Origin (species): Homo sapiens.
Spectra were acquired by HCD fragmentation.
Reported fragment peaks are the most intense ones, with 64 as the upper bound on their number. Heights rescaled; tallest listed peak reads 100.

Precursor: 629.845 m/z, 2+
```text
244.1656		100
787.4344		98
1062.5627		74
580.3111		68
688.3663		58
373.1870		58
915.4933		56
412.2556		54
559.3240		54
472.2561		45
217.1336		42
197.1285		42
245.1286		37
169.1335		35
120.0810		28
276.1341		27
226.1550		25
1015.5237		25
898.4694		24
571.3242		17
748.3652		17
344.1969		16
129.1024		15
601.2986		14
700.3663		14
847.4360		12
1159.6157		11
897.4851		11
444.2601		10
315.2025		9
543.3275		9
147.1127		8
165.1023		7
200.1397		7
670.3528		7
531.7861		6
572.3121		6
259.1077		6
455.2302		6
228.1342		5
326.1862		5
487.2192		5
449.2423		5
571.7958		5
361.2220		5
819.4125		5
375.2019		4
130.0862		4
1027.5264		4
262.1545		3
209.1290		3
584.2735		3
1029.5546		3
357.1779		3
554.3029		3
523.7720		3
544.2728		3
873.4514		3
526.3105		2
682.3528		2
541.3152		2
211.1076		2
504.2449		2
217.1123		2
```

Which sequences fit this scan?
VPFQVEFPAPK [near certain]

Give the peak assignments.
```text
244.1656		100 y2
787.4344		98 y7
1062.5627		74 y9
580.3111		68 y10++
688.3663		58 y6
373.1870		58 internal PFQ
915.4933		56 y8
412.2556		54 y4
559.3240		54 y5
472.2561		45 b4
217.1336		42 internal PF-CO
197.1285		42 b2
245.1286		37 internal PF
169.1335		35 a2
120.0810		28 Imm-F
276.1341		27 internal FQ
226.1550		25 y2-H2O
1015.5237		25 b9
898.4694		24 y8-NH3
571.3242		17 b5
748.3652		17 internal PFQVEF
344.1969		16 b3
129.1024		15 y1-H2O
601.2986		14 internal PFQVE
700.3663		14 b6
847.4360		12 b7
1159.6157		11 y10
897.4851		11 y8-H2O
444.2601		10 a4
315.2025		9 y3
543.3275		9 a5
147.1127		8 y1
165.1023		7 none
200.1397		7 internal QV-CO
670.3528		7 y6-H2O
531.7861		6 y9++
572.3121		6 none
259.1077		6 none
455.2302		6 b4-NH3
228.1342		5 internal QV
326.1862		5 b3-H2O
487.2192		5 none
449.2423		5 y8-H2O++
571.7958		5 y10-NH3++
361.2220		5 none
819.4125		5 none
375.2019		4 internal FQV
130.0862		4 y1-NH3
1027.5264		4 none
262.1545		3 none
209.1290		3 none
584.2735		3 none
1029.5546		3 none
357.1779		3 internal QVE
554.3029		3 b5-NH3
523.7720		3 none
544.2728		3 none
873.4514		3 none
526.3105		2 none
682.3528		2 b6-H2O
541.3152		2 none
211.1076		2 none
504.2449		2 internal FQVE
217.1123		2 none
```

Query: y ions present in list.
y1, y2, y3, y4, y5, y6, y7, y8, y9 and y10.

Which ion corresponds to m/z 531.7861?
m/z 531.7861 is assigned as y9++, that is, the last 9 residues (FQVEFPAPK), charge 2+.

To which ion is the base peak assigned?
m/z 244.1656 is labelled y2, which refers to the last 2 residues (PK), charge 1+.